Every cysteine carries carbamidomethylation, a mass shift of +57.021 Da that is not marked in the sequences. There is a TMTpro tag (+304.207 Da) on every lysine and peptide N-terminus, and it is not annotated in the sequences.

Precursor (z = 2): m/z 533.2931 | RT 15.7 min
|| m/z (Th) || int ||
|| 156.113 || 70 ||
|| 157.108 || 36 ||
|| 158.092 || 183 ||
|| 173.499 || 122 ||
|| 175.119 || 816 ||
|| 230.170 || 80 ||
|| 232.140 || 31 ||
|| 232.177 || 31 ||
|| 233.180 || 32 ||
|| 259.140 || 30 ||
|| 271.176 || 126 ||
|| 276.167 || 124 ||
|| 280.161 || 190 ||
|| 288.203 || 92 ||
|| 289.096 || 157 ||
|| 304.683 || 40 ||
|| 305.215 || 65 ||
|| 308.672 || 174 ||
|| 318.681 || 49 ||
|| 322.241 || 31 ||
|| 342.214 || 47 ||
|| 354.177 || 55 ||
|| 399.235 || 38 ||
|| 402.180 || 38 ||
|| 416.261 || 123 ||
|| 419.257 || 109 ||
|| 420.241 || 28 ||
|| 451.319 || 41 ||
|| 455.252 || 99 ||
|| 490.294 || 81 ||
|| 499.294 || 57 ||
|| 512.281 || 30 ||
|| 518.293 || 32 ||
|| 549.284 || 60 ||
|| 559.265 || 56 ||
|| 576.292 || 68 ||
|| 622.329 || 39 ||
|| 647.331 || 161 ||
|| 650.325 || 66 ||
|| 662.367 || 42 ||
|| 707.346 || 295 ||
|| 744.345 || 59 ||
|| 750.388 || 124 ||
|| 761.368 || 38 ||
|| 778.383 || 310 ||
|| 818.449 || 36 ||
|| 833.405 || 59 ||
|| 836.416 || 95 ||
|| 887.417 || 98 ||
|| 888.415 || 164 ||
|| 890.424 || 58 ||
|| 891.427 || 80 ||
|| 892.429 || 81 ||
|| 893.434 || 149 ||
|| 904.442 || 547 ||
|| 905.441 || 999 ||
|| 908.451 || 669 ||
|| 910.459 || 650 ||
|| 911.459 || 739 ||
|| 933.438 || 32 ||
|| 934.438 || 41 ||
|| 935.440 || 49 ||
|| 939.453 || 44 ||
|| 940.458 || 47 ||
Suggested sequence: NACGALR
Probability: 99%
Not ruled out: none
Modified residues: only the fixed ones
Calculated monoisotopic mass: 1064.5722 Da
Precursor error: -0.5 ppm
Explained intensity: 33%
Measured neutral mass: 1064.572 Da
Fragment assignments:
175.119,y(1)+
288.203,y(2)+
416.261,y(4)+
576.292,y(5)+
647.331,y(6)+
419.257,b(1)+
490.294,b(2)+
650.325,b(3)+
707.346,b(4)+
778.383,b(5)+
157.108,y(1)-H2O+
158.092,y(1)-NH3+
271.176,y(2)-NH3+
342.214,y(3)-NH3+
399.235,y(4)-NH3+
559.265,y(5)-NH3+
622.329,a(3)+
750.388,a(5)+
289.096,internal ACG
402.180,internal CGAL
305.215,intact tag

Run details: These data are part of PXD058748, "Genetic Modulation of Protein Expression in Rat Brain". The sample material stems from Rattus norvegicus. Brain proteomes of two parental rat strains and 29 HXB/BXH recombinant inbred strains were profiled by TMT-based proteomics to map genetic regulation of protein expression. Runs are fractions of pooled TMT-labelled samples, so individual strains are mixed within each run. The digesting enzyme was trypsin. Peptides were fragmented with HCD and the spectra were recorded on Orbitrap Fusion.